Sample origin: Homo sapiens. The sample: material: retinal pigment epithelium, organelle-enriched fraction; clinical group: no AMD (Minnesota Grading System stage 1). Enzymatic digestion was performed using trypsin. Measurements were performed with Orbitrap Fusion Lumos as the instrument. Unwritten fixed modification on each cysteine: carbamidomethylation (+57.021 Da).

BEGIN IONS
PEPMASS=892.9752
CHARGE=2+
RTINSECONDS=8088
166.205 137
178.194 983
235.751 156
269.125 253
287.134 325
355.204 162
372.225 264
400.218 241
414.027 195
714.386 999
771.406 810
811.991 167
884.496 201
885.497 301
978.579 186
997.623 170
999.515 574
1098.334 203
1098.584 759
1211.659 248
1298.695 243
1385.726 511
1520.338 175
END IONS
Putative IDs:
1) SAAGLSSLVDLGPPLMEK | firm
Theoretical neutral mass: 1783.9390 Da
Mass error: -1.8 ppm
Explained intensity: 66%
Cleavages seen: 9 of 17
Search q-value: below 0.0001
Protein: Sickle tail protein homolog (KIAA1217, Q5T5P2)
Residues: 526-543
Taxon: Homo sapiens
Order not fixed by the main ion series: S1-G4, P13-K18
Explained peaks:
mz,ion
269.13,b4-H2O+
287.13,b4+
372.23,a5+
400.22,b5+
714.39,y6+
771.41,y7+
884.50,y8+
999.52,y9+
1098.58,y10+
1211.66,y11+
1298.70,y12+
1385.73,y13+